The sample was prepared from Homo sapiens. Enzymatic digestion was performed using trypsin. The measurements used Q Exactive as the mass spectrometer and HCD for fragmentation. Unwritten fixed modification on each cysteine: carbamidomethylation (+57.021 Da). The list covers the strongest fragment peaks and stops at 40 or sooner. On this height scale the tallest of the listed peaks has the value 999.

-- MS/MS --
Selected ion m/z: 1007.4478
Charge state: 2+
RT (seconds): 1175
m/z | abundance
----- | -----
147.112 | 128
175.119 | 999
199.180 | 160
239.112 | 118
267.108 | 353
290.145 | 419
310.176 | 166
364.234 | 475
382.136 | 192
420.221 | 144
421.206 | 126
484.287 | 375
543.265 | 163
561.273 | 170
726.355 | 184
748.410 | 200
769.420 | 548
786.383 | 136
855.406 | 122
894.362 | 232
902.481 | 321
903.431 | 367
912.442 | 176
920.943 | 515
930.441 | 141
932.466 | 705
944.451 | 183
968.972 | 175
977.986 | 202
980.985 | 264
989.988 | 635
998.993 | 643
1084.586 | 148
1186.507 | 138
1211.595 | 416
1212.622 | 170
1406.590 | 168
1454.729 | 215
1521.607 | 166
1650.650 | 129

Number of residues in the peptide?
It contains 16 residues.

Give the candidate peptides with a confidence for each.
IIHEDGYSEDECKQYK (99%)

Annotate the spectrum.
y1	147.11
a2	199.18
y2	310.18
b3	364.23
y3-H2O	420.22
y3-NH3	421.21
y5	726.36
y6	855.41
y14++	894.36
y9	1186.51
y11	1406.59
y12	1521.61
y13	1650.65